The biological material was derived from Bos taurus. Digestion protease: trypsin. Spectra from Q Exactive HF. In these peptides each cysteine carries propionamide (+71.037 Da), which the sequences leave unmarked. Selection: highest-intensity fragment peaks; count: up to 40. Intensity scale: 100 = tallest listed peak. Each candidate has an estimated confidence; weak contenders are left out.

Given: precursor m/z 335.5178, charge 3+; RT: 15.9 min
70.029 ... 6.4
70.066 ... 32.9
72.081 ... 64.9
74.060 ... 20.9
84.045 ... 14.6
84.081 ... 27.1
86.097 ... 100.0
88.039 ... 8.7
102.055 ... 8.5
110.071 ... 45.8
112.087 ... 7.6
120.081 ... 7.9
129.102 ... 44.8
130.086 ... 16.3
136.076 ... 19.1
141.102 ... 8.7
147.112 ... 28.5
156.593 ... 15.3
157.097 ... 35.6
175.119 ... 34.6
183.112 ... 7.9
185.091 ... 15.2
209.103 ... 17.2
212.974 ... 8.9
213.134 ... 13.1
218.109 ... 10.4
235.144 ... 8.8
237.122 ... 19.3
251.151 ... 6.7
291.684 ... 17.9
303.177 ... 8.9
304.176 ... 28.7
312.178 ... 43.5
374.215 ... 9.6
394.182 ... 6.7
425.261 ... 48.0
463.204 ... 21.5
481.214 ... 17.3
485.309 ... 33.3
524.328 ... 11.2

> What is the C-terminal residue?
Arginine (R).

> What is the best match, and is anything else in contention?
HAQGSVLHR, very high, 99%

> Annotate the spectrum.
V immonium = 72.081; Q-NH3 immonium = 84.045; L/I immonium = 86.097; H immonium = 110.071; R-NH3 immonium = 112.087; y2++ = 156.593; y1+ = 175.119; b2+ = 209.103; y3++ = 213.134; internal LH = 251.151; y2+ = 312.178; b4+ = 394.182; y3+ = 425.261; b5-H2O+ = 463.204; b5+ = 481.214; y4+ = 524.328

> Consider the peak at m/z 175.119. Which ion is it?
The peak at m/z 175.119 belongs to y1+, i.e. the last residue (R), charge 1+.

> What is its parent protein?
Coronin-7 (CORO7, Q0V8F1), residues 466 to 474.

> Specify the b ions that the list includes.
b2, b4 and b5.